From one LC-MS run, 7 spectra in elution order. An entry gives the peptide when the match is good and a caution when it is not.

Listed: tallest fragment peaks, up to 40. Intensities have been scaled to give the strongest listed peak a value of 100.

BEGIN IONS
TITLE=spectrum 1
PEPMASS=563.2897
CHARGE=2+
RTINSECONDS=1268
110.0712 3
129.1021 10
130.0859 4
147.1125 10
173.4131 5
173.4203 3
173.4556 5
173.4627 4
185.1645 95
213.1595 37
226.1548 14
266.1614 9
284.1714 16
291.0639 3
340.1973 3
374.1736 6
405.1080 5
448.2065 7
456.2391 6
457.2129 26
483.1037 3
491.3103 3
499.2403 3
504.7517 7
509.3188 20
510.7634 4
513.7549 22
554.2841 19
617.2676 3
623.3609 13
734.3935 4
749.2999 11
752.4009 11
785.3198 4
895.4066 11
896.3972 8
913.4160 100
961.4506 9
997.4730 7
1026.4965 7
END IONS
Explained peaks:
  110.0712 imm. H
  129.1021 y1-18
  130.0859 y1-17
  147.1125 y1
  185.1645 a2
  213.1595 b2
  226.1548 PK internal
  266.1614 y2-18
  284.1714 y2
  291.0639 C[+58.0055]E internal
  340.1973 NPK internal
  374.1736 b3
  405.1080 C[+58.0055]EN internal
  448.2065 y7-18^2
  457.2129 y7^2
  491.3103 y4-18
  504.7517 y8-18^2
  509.3188 y4
  513.7549 y8^2
  554.2841 parent-18^2
  623.3609 y5
  734.3935 y6-18
  752.4009 y6
  895.4066 y7-18
  896.3972 y7-17
  913.4160 y7
  961.4506 b8-18
  1026.4965 y8
Putative IDs:
* VIC[+58.0055]ENPKHK: strong
From protein: Large ribosomal subunit protein bL36 (rpmJ, A0AA41K4L5)
Measured neutral mass: 1124.565 Da

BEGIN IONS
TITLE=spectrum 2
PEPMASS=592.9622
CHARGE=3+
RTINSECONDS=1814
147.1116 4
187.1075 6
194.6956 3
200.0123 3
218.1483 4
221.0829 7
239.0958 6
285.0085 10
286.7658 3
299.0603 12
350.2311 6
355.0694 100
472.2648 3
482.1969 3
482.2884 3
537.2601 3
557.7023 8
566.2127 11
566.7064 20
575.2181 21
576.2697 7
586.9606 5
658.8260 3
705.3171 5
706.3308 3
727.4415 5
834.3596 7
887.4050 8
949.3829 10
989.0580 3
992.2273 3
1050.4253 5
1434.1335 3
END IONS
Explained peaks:
  147.1116 y1
  472.2648 b8^2
  576.2697 y5
  586.9606 parent-18^3
  705.3171 y6
  706.3308 b12-18^2
  727.4415 b6
  834.3596 y7
  949.3829 y8
  1050.4253 y9
Putative IDs:
* KREITVTDEENNNSK: strong
Calculated mass: 1775.8650 Da
Intensity explained: 18%
From protein: DNA-directed RNA polymerase subunit beta' (rpoC, C0D8B5)
Measured neutral mass: 1775.865 Da
Order not shown by the fragments: K1-V6, N11-S14

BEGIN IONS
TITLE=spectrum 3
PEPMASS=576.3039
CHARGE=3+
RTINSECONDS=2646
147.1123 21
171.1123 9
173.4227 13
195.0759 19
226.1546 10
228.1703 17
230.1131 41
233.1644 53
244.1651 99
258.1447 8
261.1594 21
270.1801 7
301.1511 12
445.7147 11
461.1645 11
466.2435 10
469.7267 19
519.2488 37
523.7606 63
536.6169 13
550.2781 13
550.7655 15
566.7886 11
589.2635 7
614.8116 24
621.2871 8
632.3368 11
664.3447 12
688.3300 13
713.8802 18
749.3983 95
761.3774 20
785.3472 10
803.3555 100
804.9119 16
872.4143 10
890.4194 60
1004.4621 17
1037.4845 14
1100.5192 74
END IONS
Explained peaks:
  147.1123 y1
  230.1131 b2
  258.1447 y2-17
  270.1801 AVV internal
  301.1511 b3
  550.7655 y9^2
  614.8116 y10^2
  664.3447 y11^2
  713.8802 y12^2
  749.3983 y13^2
  804.9119 y14-17^2
  1100.5192 y9
Putative IDs:
* TQAVVKPEEDNQIQK: strong
Calculated mass: 1725.8897 Da
Intensity explained: 33%
Measured neutral mass: 1725.890 Da
Order not shown by the fragments: T1-Q2, P7-Q14
Probably co-isolated: LFEEERAEK, 2+, precursor 575.79. Ions: b2 261.1594, y5 632.3368, y6 761.3774, y7 890.4194, b8 1004.4621, y8 1037.4845

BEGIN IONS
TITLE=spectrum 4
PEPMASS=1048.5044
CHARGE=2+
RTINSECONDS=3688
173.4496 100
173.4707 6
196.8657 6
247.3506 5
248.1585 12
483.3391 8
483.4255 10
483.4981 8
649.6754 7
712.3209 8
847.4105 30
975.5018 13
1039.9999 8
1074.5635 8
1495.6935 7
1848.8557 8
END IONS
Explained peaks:
  248.1585 y2
  847.4105 y8
  975.5018 y9
  1074.5635 y10
  1848.8557 b17
Putative IDs:
* TVDGEVEYEVKPGTQTDTK: weak
Measured neutral mass: 2094.994 Da

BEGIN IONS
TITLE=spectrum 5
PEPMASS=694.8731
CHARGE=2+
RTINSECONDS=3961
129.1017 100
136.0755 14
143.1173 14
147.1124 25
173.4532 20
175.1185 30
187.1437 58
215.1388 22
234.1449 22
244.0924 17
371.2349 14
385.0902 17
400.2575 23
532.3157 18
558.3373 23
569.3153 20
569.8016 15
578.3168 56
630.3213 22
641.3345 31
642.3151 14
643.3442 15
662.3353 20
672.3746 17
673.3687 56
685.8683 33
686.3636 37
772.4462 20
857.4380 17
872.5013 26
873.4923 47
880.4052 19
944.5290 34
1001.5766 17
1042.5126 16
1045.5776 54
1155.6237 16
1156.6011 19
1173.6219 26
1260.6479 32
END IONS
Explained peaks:
  129.1017 y1-18
  147.1124 y1
  234.1449 y2
  532.3157 y5
  569.8016 b11-17^2
  630.3213 b6
  685.8683 parent-18^2
  686.3636 parent-17^2
  857.4380 b8
  1001.5766 y9
  1042.5126 b10
  1156.6011 y11-17
  1173.6219 y11
  1260.6479 y12
Putative IDs:
* KSGDEINIGQLSK: very strong
Calculated mass: 1387.7307 Da
Intensity explained: 36%
From protein: Ferrous iron transport protein B (feoB, C0CYG1)
Measured neutral mass: 1387.732 Da
Order not shown by the fragments: G3-D4, E5-I6, N7-I8, G9-Q10

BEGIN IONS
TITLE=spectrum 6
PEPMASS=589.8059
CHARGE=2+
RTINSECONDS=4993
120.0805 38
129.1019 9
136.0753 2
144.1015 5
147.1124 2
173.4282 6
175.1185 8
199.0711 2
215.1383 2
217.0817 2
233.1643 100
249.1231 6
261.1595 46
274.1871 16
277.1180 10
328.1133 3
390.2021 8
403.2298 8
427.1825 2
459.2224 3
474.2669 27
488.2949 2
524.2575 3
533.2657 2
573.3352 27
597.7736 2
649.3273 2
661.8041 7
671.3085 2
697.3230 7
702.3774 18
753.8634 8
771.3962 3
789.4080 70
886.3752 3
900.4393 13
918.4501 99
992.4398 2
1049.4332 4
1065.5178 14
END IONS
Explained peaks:
  120.0805 imm. F
  175.1185 y1
  199.0711 ES-18 internal
  217.0817 ES internal
  233.1643 a2
  249.1231 FE-28 internal
  261.1595 b2
  274.1871 y2
  277.1180 FE internal
  390.2021 b3
  403.2298 y3
  459.2224 b4-18
  474.2669 y4
  524.2575 y9-18^2
  533.2657 y9^2
  573.3352 y5
  702.3774 y6
  771.3962 y7-18
  789.4080 y7
  900.4393 y8-18
  918.4501 y8
  1065.5178 y9
Putative IDs:
* LFESEVAEVR: very strong
Calculated mass: 1177.5979 Da
Intensity explained: 88%
Measured neutral mass: 1177.597 Da
Order not shown by the fragments: none

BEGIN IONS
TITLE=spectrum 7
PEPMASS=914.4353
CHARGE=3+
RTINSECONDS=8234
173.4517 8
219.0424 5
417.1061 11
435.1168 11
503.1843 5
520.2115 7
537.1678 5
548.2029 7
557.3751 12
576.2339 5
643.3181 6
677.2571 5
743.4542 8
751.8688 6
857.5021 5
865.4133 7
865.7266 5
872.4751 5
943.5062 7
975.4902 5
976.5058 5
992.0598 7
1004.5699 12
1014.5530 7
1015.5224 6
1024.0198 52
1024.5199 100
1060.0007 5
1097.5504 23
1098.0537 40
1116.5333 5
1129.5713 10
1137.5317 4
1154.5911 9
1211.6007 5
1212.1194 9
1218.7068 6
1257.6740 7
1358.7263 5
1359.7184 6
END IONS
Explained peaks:
  219.0424 b2
  417.1061 b4-18
  435.1168 b4
  548.2029 b5
  557.3751 y5
  677.2571 b6-18
  743.4542 y7
  872.4751 y8
  943.5062 y9
  975.4902 y18^2
  1014.5530 y10
  1015.5224 y19-17^2
  1024.0198 y19^2
  1024.5199 y19^2 M+1
  1097.5504 y20^2
  1098.0537 y20^2 M+1
  1129.5713 y11
  1211.6007 y22^2
  1257.6740 y12
  1358.7263 y13
  1359.7184 y13 M+1
Putative IDs:
* C[+58.0055]GTDLFPADYELTKDAAEADGILVR: strong
From protein: D-3-phosphoglycerate dehydrogenase (ABID13_005657, A0A3E2VJQ4)
Measured neutral mass: 2740.284 Da

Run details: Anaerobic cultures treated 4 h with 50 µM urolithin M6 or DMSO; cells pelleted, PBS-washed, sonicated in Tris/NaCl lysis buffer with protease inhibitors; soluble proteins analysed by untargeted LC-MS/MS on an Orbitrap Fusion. Conditions of this sample: material: cell lysate; treatment: vehicle (DMSO); time: 4 h. Digestion: trypsin. The spectra were recorded on Orbitrap Fusion.